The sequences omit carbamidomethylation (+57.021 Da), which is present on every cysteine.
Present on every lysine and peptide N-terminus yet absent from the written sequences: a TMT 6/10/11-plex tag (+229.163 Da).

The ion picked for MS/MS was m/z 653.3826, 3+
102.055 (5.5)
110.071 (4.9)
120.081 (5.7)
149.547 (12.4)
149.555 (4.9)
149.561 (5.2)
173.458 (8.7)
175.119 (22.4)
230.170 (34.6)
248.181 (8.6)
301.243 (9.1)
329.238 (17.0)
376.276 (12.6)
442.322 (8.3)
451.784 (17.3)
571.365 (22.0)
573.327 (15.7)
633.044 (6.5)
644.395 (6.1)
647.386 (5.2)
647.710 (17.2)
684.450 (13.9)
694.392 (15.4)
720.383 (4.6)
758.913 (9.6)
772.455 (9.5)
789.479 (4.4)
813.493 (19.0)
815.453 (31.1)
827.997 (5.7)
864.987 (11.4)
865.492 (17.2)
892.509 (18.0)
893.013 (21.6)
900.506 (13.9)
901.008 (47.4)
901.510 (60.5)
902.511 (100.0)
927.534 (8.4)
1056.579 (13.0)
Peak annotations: 175.119: y1 | 789.479: y4 | 451.784: y5(2+) | 573.327: y7(2+) | 694.392: y9(2+) | 758.913: y10(2+) | 815.453: y11(2+) | 329.238: b1 | 442.322: b2 | 571.365: b3 | 684.450: b4 | 813.493: b5 | 927.534: b6 | 1056.579: b7 | 827.997: b10(2+) | 892.509: b11(2+) | 644.395: y3-NH3 | 772.455: y4-NH3 | 301.243: a1 | 647.710: prec-NH3(3+) | 102.055: E immonium | 230.170: tag ion | 893.013: b11(2+) iso1
Possible identities:
1. VLELENELQKER | very strong, 99%
Modified residues: only the fixed ones
Elemental formula: C80[13C]8H150N20[15N]2O27
Bonds covered: 10 of 11
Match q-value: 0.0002
Source protein: Huntingtin-interacting protein 1 (HIP1, O00291)
Observed mass: 1957.126 Da

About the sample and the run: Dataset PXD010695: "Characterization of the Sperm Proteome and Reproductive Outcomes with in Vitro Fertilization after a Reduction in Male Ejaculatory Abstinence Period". The sample is from Homo sapiens. Recorded for this sample: material: sperm from semen; clinical group: normal. Proteins were cut into peptides with trypsin. Note that the data were acquired on Orbitrap Fusion with HCD fragmentation.